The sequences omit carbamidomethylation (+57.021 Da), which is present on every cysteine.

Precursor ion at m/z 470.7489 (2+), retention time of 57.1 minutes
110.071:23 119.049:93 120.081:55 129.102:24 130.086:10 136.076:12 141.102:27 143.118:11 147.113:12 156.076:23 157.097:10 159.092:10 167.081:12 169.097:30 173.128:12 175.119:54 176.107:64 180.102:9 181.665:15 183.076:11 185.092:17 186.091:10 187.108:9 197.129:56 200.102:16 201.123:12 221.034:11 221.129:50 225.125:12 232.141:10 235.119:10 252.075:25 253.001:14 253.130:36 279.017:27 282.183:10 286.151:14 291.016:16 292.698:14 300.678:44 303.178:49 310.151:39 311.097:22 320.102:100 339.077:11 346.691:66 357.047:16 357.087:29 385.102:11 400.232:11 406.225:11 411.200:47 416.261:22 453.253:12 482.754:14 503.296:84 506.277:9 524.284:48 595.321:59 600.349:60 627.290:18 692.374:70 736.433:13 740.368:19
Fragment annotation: 156.076 (y1+ +H); 253.130 (y2+ +P); 310.151 (y3+ +G); 411.200 (y4+ +T); 524.284 (y5+ +L); 595.321 (y6+ +A); 692.374 (y7+ +P); 346.691 (y7++); 235.119 (y2-H2O+); 506.277 (y5-H2O+); 221.129 (a2+); 282.183 (int(PAL)); 110.071 (Imm-H); 120.081 (Imm-F)
Putative peptide: FTPALTGPH
Confidence in the match: confident
Modified residues: none
Chemical formula: C44H65N11O12
Intensity explained: 31%
Cleavages seen: 7 of 8
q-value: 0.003
Protein match: Copper-sensing transcriptional repressor CsoR (csoR, P9WP49)
Residues: 88-96
Taxon: Mycobacterium tuberculosis
Observed mass: 939.483 Da

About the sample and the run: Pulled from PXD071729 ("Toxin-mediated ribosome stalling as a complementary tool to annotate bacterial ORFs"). Sample: Mycobacterium tuberculosis H37Rv. Digested with trypsin. Run on Orbitrap Eclipse.